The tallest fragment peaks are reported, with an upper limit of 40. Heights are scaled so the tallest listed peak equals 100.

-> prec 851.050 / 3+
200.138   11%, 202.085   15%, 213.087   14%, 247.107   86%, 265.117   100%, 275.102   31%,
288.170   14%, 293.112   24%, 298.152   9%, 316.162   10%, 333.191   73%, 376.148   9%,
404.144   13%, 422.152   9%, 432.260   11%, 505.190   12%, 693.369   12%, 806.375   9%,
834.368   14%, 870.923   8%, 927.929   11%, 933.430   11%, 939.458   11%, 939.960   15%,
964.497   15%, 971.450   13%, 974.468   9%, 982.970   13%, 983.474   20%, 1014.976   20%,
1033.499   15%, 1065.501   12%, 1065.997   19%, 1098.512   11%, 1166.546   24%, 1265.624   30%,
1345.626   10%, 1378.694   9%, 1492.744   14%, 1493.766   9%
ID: EYETSSNTM[Oxidation]NIVSDRDNFVWK (very high, 99%)
Calculated mass: 2550.1333 Da; Intensity explained: 70%; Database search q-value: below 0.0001; Order not fixed by the main ion series: E1-Y2, T8-M9, S13-D14, R15-D16, N17-F18, W20-K21
Peak assignments: a2 265.117, b2-H2O 275.102, b2 293.112, y2-NH3 316.162, y2 333.191, b3-H2O 404.144, b3 422.152, y3 432.260, b4-H2O 505.190, y5 693.369, y14++ 870.923, y15++ 927.929, y16-CH4SO++ 939.458, y16-CH4SO++ isotope 939.960, y7 964.497, y16++ 971.450, y17-CH4SO++ 982.970, y17-CH4SO++ isotope 983.474, y17++ 1014.976, y18-CH4SO++ 1033.499, y18++ 1065.501, y18++ isotope 1065.997, y9 1166.546, y10 1265.624, y11 1378.694, y12 1492.744

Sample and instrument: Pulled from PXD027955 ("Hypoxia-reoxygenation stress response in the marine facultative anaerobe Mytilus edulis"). Source species: Mytilus edulis. Digested with trypsin. The mass spectrometer was Q Exactive.